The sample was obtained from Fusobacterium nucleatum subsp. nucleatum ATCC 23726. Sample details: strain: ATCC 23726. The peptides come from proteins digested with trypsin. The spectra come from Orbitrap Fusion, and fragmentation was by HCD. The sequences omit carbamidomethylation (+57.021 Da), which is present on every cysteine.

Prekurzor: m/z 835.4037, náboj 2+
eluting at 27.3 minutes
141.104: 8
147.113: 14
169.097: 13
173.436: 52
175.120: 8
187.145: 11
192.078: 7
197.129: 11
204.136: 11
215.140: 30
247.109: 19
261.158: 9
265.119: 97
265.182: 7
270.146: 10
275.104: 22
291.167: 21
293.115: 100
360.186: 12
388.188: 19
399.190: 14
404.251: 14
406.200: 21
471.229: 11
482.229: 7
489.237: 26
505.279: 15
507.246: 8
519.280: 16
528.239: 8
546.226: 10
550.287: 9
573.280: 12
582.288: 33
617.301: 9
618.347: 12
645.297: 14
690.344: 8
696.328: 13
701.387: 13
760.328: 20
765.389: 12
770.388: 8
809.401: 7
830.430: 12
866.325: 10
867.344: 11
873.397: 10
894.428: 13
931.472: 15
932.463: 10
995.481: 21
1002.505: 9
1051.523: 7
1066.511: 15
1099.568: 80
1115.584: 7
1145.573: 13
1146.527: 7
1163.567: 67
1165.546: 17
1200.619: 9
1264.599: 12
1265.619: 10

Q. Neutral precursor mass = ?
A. A neutral mass of 1668.793 Da follows from (m/z − 1.00728) × 2.

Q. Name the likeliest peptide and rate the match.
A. EYLTPATEM[Oxidation]VDLSGK
Certainty: near certain

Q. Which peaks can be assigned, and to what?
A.
  147.113 y1
  204.136 y2
  291.167 y3
  404.251 y4
  519.280 y5
  618.347 y6
  765.389 y7
  894.428 y8
  995.481 y9
  1066.511 y10
  1163.567 y11
  582.288 y11^2
  1264.599 y12
  293.115 b2
  406.200 b3
  507.246 b4
  701.387 y7-CH4SO
  830.430 y8-CH4SO
  931.472 y9-CH4SO
  1099.568 y11-CH4SO
  1145.573 y11-H2O
  1146.527 y11-NH3
  550.287 y11-CH4SO^2
  573.280 y11-H2O^2
  1200.619 y12-CH4SO
  275.104 b2-H2O
  388.188 b3-H2O
  489.237 b4-H2O
  265.119 a2
  141.104 int PA-CO
  169.097 int PA
  187.145 int LT-CO
  197.129 int LT-H2O
  215.140 int LT
  270.146 int TPA
  399.190 int PATE
  546.226 int PATEM[Oxidation]
  645.297 int PATEM[Oxidation]V

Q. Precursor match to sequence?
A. The computed m/z is 835.4031; the error is therefore +0.7 ppm.

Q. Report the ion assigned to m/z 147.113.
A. The peak at m/z 147.113 comes from y1, that is, the last residue (K), charge 1+.

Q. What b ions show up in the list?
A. b2, b3 and b4.